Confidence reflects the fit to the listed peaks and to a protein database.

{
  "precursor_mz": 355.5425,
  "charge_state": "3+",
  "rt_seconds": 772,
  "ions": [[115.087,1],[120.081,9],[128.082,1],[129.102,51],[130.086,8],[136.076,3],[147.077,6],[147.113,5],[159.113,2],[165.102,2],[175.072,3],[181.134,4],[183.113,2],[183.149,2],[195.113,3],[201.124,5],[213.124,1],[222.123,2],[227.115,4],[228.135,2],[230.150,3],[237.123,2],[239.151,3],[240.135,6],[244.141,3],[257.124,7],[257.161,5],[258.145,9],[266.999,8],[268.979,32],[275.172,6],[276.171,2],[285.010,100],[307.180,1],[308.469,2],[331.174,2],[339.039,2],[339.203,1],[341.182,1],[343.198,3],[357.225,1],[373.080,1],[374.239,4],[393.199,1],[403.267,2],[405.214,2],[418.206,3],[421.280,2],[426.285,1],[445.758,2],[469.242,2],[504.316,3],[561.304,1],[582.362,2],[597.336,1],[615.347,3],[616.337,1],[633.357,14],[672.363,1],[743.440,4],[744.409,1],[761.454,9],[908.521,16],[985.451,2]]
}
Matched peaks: {"147.11": "y1", "275.17": "y2", "403.27": "y3", "504.32": "y4", "633.36": "y5", "761.45": "y6", "908.52": "y7", "561.30": "b5", "130.09": "y1-NH3", "257.16": "y2-H2O", "258.15": "y2-NH3", "615.35": "y5-H2O", "743.44": "y6-H2O", "445.76": "y7-H2O^2", "129.10": "a2", "276.17": "a3", "405.21": "int. FKE", "120.08": "imm F"}
Sequence: GVFKETKQK 0.99
Formula: C48H81N13O14 | Share of listed intensity explained: 38% | Bond coverage: 7 of 8 | Measured neutral mass: 1063.606 Da | Stretches of unproven order: G1-V2

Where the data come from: The material is from Homo sapiens. Sample details: material: primary tumor tissue (colon); clinical group: gastrointestinal stromal tumor; extract: HLA class I peptides (W6/32 immunoprecipitation). The analysis was done without digesting the sample with a protease. Which instrument? Orbitrap Ascend.